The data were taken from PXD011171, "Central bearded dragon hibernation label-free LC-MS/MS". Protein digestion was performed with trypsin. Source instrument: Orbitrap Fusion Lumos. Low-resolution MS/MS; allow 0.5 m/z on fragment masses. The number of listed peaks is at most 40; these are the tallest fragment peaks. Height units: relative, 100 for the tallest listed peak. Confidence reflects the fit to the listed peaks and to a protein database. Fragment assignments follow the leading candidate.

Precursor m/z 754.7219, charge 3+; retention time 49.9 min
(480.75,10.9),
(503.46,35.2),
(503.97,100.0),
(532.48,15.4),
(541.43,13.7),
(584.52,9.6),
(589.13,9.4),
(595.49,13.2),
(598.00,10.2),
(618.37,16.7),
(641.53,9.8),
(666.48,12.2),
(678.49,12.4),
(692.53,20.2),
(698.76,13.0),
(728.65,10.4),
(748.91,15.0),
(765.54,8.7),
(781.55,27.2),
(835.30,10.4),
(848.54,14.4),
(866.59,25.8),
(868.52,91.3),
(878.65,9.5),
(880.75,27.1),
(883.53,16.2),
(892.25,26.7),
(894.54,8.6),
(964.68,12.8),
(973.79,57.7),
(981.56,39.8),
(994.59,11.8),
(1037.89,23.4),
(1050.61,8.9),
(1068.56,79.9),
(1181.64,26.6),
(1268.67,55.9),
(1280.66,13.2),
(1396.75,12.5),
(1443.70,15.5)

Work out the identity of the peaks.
{"503.46": "y5", "618.37": "y6", "781.55": "y7", "868.52": "y8", "981.56": "y9", "1068.56": "y10", "1181.64": "y11", "1268.67": "y12", "1396.75": "y13", "698.76": "y13 2+", "503.97": "y14 3+", "892.25": "y17 2+", "973.79": "y18 2+", "1037.89": "y19 2+", "666.48": "b6", "866.59": "b8", "994.59": "b9", "541.43": "b10 2+", "598.00": "b11 2+", "641.53": "b12 2+", "880.75": "b16 2+", "848.54": "b8-H2O", "532.48": "b10-H2O 2+", "589.13": "b11-H2O 2+ or y17-H2O 3+", "748.91": "precursor-H2O 3+"}

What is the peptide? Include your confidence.
STKYDASLKSLSISYDPSTAK (confidence 99%)

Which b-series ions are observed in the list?
b6, b8, b9, b10, b11, b12 and b16.

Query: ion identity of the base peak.
mz=503.97; ion=y14 3+; description=the last 14 residues (LKSLSISYDPSTAK), charge 3+